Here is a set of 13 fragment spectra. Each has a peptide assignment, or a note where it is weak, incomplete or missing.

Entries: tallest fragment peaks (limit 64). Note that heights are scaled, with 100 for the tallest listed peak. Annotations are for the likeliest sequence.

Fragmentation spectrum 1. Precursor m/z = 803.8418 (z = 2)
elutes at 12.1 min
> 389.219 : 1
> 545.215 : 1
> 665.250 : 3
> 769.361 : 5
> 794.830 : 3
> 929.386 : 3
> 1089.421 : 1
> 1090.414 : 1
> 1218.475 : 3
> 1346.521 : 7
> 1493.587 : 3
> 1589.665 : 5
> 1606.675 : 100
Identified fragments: 389.22 = b3; 545.22 = y8(2+); 665.25 = y10-NH3(2+); 769.36 = y6; 794.83 = parent-H2O(2+); 929.39 = y7; 1089.42 = y8; 1218.48 = y9; 1346.52 = y10; 1493.59 = y11; 1606.68 = parent
Top candidate: LFQEC[+57.0215]C[+57.0215]PH[+57.0215]STDR, possible, 60%; else LFQEC[+57.0215]C[+57.0215]PHSTD[+57.0215]R, unlikely, 15%
Too few site-determining ions to place the modification firmly.
Measured neutral mass: 1605.669 Da

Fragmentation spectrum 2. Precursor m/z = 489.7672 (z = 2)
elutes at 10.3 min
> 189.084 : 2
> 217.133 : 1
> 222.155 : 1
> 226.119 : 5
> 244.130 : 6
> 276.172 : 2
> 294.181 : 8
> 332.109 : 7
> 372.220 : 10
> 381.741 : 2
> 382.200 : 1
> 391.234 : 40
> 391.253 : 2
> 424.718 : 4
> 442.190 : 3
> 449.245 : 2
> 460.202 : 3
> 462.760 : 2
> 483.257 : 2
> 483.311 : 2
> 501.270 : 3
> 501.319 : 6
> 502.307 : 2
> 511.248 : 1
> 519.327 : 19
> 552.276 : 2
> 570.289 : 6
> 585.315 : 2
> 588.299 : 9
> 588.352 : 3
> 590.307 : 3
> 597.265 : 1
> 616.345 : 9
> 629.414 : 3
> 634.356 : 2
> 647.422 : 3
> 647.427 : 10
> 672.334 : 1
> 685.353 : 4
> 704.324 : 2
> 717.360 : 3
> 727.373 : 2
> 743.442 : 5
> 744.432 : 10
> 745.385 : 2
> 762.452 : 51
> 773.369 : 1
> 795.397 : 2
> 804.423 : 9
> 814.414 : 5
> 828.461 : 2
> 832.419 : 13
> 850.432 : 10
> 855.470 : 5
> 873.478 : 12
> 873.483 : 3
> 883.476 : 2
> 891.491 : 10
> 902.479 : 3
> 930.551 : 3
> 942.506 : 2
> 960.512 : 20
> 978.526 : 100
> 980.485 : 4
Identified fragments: 189.08 = a2; 244.13 = DK internal; 276.17 = y2-H2O; 294.18 = y2; 332.11 = b3; 391.23 = y3; 442.19 = b4-H2O; 460.20 = b4; 501.32 = y4-H2O; 502.31 = y4-NH3; 519.33 = y4; 570.29 = b5-H2O; 588.30 = b5; 647.42 = y5; 685.35 = b6; 762.45 = y6; 804.42 = a7; 814.41 = b7-H2O; 832.42 = b7; 873.48 = y7-H2O; 891.49 = y7; 978.53 = parent
Top candidate: SEDKKPFK, confident, 99%
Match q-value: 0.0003
Taxon: Mus musculus
Measured neutral mass: 977.520 Da

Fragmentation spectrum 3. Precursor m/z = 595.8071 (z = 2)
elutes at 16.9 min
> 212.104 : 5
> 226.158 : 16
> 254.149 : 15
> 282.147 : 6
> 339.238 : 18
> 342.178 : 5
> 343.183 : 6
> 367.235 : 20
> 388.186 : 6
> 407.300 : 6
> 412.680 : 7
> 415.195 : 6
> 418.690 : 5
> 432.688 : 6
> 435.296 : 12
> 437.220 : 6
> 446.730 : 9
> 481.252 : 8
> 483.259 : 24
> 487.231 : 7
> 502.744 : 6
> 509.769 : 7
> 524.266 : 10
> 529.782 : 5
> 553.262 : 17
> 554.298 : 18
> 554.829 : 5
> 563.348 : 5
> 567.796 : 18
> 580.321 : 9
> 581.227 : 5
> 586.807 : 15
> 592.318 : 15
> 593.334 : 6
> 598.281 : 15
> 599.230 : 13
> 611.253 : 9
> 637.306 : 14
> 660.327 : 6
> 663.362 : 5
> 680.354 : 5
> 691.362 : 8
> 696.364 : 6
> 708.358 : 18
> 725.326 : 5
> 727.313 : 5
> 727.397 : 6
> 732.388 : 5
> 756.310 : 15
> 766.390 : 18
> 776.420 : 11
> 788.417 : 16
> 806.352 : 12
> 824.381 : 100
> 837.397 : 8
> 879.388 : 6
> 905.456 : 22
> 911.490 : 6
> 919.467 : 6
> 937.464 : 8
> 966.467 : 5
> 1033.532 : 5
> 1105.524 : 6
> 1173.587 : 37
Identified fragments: 483.26 = b5; 529.78 = y9-H2O(2+); 586.81 = parent-H2O(2+); 593.33 = y4; 598.28 = b6; 708.36 = y5; 905.46 = y7-NH3
Top candidate: NGPTLDE[+57.0215]FLK, unlikely, 20%; else ATLEQTERSR, unlikely, 15%
Different peptides fit this precursor.
Measured neutral mass: 1189.600 Da

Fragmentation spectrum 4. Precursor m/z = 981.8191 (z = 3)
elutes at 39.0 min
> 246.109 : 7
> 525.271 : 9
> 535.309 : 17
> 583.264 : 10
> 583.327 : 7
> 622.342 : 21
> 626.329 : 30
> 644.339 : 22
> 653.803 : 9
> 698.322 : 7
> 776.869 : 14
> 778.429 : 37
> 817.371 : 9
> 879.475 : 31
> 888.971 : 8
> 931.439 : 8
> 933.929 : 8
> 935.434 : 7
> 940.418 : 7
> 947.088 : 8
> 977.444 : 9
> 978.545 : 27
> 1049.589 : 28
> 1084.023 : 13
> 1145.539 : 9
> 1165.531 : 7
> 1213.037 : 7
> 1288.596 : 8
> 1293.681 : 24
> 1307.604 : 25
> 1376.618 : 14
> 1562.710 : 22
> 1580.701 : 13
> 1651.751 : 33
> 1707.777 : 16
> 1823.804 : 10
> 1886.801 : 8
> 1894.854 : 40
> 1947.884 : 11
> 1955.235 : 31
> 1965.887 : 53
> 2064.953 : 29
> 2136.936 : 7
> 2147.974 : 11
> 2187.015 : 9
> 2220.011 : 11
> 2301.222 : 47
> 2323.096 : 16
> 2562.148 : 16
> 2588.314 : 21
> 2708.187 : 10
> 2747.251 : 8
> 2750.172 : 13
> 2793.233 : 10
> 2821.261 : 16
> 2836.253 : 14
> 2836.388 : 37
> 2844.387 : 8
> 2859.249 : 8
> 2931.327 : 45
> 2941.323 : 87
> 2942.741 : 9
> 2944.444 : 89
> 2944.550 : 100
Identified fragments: 246.11 = ASS internal; 535.31 = y5; 583.26 = b13(2+); 622.34 = y6; 778.43 = y8; 817.37 = b18-H2O(2+); 879.48 = y9; 978.55 = y10; 1049.59 = y11; 1165.53 = b13; 1307.60 = b15; 1376.62 = b16-H2O; 1562.71 = b17-H2O; 1580.70 = b17; 1651.75 = b18; 1894.85 = b20; 1947.88 = b21-H2O; 1965.89 = b21; 2064.95 = b22; 2147.97 = b23-H2O
Top candidate: DVH[+57.0215]AASSPGTGGAAASWAGWAVTGVSSLTSK, unlikely, 25%; else D[+57.0215]VHAASSPGTGGAAASWAGWAVTGVSSLTSK, unlikely, 5%
Too few site-determining ions to place the modification firmly.
Measured neutral mass: 2942.435 Da

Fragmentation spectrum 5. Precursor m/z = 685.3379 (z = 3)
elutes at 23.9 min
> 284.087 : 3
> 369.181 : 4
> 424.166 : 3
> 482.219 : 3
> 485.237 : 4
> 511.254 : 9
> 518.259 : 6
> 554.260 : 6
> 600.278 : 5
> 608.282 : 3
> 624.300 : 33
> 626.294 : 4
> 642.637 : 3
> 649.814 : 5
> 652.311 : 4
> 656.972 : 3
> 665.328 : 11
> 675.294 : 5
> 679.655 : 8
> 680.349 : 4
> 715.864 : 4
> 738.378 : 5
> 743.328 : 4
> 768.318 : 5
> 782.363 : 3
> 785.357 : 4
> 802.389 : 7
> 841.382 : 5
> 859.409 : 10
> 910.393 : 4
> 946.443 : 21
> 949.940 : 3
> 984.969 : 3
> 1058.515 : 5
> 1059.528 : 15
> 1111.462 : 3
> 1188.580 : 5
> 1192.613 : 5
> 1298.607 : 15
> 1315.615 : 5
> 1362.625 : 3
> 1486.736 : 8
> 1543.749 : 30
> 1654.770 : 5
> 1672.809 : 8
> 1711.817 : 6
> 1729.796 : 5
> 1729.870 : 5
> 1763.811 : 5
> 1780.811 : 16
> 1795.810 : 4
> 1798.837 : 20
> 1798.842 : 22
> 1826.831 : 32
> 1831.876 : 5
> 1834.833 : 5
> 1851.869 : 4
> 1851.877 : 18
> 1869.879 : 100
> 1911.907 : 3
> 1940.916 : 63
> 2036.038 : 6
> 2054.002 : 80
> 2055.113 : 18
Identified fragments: 511.25 = b6; 518.26 = y4; 649.81 = y11-H2O(2+); 665.33 = y5; 738.38 = b9; 785.36 = y6-NH3; 802.39 = y6; 859.41 = y7; 946.44 = y8; 1059.53 = y9; 1188.58 = y10; 1298.61 = y11-H2O; 1486.74 = y13; 1543.75 = y14; 1672.81 = y15; 1711.82 = y16-H2O; 1798.84 = y17; 1851.87 = y18-H2O; 1869.88 = y18; 1940.92 = y19; 2054.00 = parent
Top candidate: LAAS[-18.0106]GEGGLQELSGHFENQK, possible, 45%; else LAASGE[-18.0106]GGLQELSGHFENQK, possible, 40%
Too few site-determining ions to place the modification firmly.
Taxon: Mus musculus
Measured neutral mass: 2052.992 Da

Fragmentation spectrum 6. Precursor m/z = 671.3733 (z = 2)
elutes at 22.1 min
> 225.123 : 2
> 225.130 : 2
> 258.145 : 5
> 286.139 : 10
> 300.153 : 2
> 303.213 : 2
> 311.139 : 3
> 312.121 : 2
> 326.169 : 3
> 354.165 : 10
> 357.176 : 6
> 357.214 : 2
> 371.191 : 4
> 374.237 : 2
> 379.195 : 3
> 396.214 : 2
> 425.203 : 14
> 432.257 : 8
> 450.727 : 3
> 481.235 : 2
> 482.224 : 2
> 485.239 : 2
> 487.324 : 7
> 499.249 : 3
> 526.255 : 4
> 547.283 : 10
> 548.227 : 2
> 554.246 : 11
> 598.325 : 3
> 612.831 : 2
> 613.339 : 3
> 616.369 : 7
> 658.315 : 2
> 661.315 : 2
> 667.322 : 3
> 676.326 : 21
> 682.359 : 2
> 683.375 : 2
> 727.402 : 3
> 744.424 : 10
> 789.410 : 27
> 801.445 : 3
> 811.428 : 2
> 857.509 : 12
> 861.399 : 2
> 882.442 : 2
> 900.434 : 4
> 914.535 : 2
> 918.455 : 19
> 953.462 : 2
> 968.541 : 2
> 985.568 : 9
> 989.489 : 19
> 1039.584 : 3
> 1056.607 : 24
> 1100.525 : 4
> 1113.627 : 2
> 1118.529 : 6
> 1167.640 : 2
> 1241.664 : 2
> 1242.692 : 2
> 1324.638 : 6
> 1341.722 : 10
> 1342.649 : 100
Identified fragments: 258.15 = a2; 286.14 = b2; 357.18 = b3; 357.21 = y3-NH3; 371.19 = LQE internal; 374.24 = y3; 485.24 = b4; 487.32 = y4; 499.25 = QLQE internal; 598.33 = b5; 616.37 = y5; 727.40 = y6-NH3; 744.42 = y6; 857.51 = y7; 968.54 = y8-NH3; 985.57 = y8; 1039.58 = y9-NH3; 1056.61 = y9; 1167.64 = y10-H2O
Top candidate: [+57.0215]-VEAQLQELQVK, probable, 85%
Taxon: Mus musculus
Measured neutral mass: 1340.732 Da

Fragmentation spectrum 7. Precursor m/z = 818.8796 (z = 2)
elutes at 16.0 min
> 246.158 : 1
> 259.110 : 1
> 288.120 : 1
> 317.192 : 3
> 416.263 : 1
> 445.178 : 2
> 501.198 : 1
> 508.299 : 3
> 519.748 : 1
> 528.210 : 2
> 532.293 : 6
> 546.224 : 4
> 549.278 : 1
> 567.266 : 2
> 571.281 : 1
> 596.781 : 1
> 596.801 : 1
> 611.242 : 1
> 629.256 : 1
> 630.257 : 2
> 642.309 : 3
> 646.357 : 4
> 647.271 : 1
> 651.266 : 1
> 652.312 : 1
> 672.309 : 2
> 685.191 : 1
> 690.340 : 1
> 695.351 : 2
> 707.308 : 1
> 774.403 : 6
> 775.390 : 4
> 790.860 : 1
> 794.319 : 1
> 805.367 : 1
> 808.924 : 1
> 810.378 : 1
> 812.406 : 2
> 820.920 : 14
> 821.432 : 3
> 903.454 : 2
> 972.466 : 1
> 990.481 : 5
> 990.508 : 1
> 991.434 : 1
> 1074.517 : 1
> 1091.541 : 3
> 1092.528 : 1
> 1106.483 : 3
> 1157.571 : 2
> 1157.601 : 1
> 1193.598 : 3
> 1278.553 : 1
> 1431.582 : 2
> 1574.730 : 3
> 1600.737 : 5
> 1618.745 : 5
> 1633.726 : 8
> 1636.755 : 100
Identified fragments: 246.16 = y2; 259.11 = b2-H2O; 317.19 = y3; 416.26 = y4; 445.18 = b4; 528.21 = b5-H2O; 546.22 = b5; 596.80 = y11(2+); 629.26 = b6-H2O; 646.36 = y6; 647.27 = b6; 652.31 = y12(2+); 672.31 = y13-NH3(2+); 774.40 = y7; 810.38 = parent-NH3(2+); 903.45 = y8; 972.47 = y9-H2O; 990.48 = y9; 1074.52 = y10-NH3; 1091.54 = y10; 1636.76 = parent
Top candidate: EFGE[-18.0106]TTSEQTEVAAR, possible, 45%; else E[-18.0106]FGETTSEQTEVAAR, unlikely, 25%; else EFGET[-18.0106]TSEQTEVAAR, unlikely, 20%
Too few site-determining ions to place the modification firmly.
Taxon: Mus musculus
Measured neutral mass: 1635.745 Da

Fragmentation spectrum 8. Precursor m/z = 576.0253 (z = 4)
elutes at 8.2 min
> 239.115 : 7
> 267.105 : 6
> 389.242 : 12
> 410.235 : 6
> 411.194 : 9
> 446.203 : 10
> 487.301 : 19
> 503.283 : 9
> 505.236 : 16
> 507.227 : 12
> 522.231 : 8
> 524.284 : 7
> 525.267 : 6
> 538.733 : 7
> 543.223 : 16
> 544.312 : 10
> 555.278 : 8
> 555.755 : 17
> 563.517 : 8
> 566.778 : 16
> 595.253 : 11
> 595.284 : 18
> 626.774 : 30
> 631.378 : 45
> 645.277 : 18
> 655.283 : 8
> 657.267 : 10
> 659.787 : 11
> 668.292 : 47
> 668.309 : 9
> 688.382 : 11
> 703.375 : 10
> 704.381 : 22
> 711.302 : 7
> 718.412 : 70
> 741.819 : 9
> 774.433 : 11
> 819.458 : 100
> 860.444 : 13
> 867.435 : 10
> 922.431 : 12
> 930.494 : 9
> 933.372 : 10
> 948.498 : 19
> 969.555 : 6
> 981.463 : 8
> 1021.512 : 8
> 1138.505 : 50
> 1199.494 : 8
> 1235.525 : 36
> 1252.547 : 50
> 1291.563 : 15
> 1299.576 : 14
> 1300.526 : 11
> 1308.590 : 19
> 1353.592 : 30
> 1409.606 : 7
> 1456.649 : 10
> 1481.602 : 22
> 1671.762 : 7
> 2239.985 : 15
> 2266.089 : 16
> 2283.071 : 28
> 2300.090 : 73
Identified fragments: 239.12 = a2; 267.11 = b2; 389.24 = y3; 410.24 = y7(2+); 411.19 = b7(2+); 505.24 = b9(2+); 525.27 = y9(2+); 595.28 = b5; 626.77 = b11(2+); 631.38 = y5; 668.29 = b12-H2O(2+); 718.41 = y6; 741.82 = b13(2+); 819.46 = y7; 922.43 = b8; 930.49 = y8-H2O; 948.50 = y8; 1138.51 = b10; 1235.53 = b11-NH3; 1252.55 = b11; 1353.59 = b12
Top candidate: HEAEKPETSENTETSGK[+57.0215]IEK, likely, 70%
Measured neutral mass: 2300.072 Da

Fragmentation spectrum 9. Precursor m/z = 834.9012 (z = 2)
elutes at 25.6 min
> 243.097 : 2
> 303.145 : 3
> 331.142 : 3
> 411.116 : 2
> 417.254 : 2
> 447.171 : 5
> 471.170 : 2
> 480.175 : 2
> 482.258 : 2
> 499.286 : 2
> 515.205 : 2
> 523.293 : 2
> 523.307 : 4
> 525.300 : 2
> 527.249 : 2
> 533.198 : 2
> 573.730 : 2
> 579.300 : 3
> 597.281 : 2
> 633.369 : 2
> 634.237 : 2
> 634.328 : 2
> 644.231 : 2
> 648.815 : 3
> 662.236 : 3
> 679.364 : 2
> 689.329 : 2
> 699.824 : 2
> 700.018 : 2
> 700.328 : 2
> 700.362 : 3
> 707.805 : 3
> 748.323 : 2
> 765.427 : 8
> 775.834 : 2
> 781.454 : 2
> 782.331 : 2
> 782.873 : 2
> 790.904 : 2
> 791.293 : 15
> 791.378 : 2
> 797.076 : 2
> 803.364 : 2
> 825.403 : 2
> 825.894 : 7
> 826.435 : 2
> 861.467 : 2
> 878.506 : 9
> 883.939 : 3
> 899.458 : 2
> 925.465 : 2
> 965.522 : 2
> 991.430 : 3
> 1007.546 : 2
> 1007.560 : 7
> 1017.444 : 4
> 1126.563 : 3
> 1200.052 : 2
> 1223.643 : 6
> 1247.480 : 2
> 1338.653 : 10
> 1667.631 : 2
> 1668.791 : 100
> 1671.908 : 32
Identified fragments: 303.15 = a2; 331.14 = b2; 523.29 = y4; 533.20 = b4; 634.33 = y5-H2O; 644.23 = b5-H2O; 662.24 = b5; 765.43 = y6; 791.29 = b6; 825.89 = parent-H2O(2+); 861.47 = y7-NH3; 878.51 = y7; 1007.55 = y8; 1017.44 = b8; 1223.64 = y10; 1338.65 = y11; 1668.79 = parent
Top candidate: [+57.0215]-SWDSEEILEGYKR, possible, 55%
Measured neutral mass: 1667.788 Da

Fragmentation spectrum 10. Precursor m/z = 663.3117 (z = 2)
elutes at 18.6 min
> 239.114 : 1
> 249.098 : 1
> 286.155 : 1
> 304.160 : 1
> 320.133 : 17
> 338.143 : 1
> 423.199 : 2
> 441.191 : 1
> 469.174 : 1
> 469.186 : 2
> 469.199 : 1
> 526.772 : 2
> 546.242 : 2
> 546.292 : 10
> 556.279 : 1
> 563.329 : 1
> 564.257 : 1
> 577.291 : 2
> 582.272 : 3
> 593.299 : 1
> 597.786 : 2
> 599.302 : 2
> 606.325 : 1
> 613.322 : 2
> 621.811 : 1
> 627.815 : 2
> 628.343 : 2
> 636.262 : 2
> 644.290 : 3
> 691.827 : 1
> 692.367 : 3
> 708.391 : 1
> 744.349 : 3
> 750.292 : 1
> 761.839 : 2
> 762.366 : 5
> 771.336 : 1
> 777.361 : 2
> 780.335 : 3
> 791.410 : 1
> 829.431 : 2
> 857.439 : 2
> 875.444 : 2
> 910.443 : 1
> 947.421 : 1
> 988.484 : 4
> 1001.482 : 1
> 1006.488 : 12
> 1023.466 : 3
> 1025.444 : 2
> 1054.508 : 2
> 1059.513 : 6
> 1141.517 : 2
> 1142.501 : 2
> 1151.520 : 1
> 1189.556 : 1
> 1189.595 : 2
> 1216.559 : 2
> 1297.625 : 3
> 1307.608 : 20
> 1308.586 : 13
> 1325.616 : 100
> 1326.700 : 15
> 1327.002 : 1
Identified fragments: 239.11 = a2; 249.10 = b2-H2O; 286.16 = y2-H2O; 304.16 = y2; 320.13 = b3-H2O; 338.14 = b3; 441.19 = a4; 469.19 = b4; 546.29 = y4; 564.26 = b5-H2O; 582.27 = b5; 644.29 = y5-NH3; 744.35 = y6; 780.34 = b7; 857.44 = y7; 988.48 = y8; 1059.51 = y9; 1151.52 = b10; 1325.62 = parent
Top candidate: HEAMIT[-18.0106]DLEER, possible, 60%; else HEAMITD[-18.0106]LEER, unlikely, 10%; else HE[-18.0106]AMITDLEER, unlikely, 5%
Too few site-determining ions to place the modification firmly.
Measured neutral mass: 1324.609 Da

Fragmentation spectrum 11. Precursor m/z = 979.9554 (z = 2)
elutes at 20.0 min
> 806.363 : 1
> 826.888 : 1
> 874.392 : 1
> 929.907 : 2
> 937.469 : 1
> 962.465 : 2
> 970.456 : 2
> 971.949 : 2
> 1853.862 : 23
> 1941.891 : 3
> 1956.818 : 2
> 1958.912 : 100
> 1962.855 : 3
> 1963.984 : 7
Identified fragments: 806.36 = y7; 826.89 = b16-H2O(2+); 937.47 = b9; 1958.91 = parent
Top candidate: [+57.0215]-VASGSDLHLTDIDSDSNR, unlikely, 25%; else VASGSDLH[+57.0215]LTDIDSDSNR, unlikely, 10%
Too few site-determining ions to place the modification firmly.
Measured neutral mass: 1957.896 Da

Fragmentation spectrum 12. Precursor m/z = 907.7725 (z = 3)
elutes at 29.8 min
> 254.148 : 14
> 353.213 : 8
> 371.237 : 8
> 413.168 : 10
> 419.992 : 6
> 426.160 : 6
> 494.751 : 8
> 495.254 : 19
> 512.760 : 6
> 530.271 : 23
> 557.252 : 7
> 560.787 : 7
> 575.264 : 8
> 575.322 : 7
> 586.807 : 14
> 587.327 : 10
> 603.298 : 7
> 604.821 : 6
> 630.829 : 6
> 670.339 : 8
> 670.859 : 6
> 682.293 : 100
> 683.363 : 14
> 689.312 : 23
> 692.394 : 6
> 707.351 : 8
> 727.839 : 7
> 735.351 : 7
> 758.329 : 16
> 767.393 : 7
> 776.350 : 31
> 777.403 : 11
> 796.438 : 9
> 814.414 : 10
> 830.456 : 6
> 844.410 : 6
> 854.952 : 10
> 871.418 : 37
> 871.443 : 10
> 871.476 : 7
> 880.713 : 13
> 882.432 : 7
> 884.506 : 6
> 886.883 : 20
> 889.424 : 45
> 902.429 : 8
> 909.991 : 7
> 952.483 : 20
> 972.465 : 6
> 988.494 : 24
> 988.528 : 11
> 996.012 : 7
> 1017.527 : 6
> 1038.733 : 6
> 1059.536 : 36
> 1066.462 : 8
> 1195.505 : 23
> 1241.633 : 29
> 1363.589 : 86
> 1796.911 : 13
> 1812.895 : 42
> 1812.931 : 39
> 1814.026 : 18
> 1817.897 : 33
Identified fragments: 413.17 = PAED internal; 557.25 = b5-H2O; 575.26 = b5; 575.32 = y5; 682.29 = y12(2+); 689.31 = b6; 735.35 = y6; 758.33 = b7-H2O; 776.35 = b7; 871.42 = b8-H2O; 889.42 = b8; 988.49 = b9; 1059.54 = b10; 1066.46 = y9; 1195.51 = y10; 1241.63 = b12-H2O; 1363.59 = y12
Top candidate: [+57.0215]-VSTTENSLVALSVPAEDDTC[+57.0215]NSQVK, unlikely, 30%; else VSTTE[+57.0215]NSLVALSVPAEDDTC[+57.0215]NSQVK, unlikely, 5%
Too few site-determining ions to place the modification firmly.
Measured neutral mass: 2720.296 Da

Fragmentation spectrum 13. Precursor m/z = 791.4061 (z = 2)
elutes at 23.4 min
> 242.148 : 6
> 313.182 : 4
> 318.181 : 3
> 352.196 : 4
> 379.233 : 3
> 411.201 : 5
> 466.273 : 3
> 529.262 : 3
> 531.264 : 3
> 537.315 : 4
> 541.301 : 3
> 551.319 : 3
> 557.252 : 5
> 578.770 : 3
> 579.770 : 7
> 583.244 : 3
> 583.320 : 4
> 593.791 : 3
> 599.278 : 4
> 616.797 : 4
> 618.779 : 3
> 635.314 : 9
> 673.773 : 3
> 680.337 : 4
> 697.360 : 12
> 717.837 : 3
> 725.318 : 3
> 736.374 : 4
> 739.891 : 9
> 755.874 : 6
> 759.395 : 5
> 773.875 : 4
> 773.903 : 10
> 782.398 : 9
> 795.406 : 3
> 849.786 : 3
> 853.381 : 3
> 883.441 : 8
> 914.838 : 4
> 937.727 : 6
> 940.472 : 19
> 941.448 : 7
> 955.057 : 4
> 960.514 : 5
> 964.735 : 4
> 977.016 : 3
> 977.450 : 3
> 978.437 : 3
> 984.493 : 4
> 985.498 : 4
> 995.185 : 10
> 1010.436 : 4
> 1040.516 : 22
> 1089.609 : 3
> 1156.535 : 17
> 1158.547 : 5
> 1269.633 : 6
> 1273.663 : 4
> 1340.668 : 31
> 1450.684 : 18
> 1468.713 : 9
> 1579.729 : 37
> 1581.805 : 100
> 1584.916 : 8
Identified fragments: 242.15 = b2; 313.18 = b3; 541.30 = b5; 578.77 = y9(2+); 583.32 = y4; 635.31 = y10(2+); 680.34 = y5-NH3; 697.36 = y5; 782.40 = parent-H2O(2+); 883.44 = y6; 940.47 = y7; 1156.54 = y9; 1269.63 = y10; 1340.67 = y11; 1450.68 = y12-H2O; 1468.71 = y12; 1581.81 = parent
Top candidate: LQALDTGWNELH[+57.0215]K, possible, 50%; else LQALDTGWNE[+57.0215]LHK, unlikely, 20%
Too few site-determining ions to place the modification firmly.
Measured neutral mass: 1580.798 Da

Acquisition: The sample was prepared from Mus musculus. Proteins interacting with YBX1 were immunoprecipitated from total lysate of mouse bone marrow myeloma cells using a YBX1 antibody and identified by mass spectrometry. The sample: material: bone marrow myeloma cells; treatment: immunoprecipitation with anti-YBX1 antibody; extract: YBX1 immunoprecipitate, in-gel trypsin digest. Cleavage enzyme: trypsin. Instrument: Q Exactive HF; fragmentation: CID.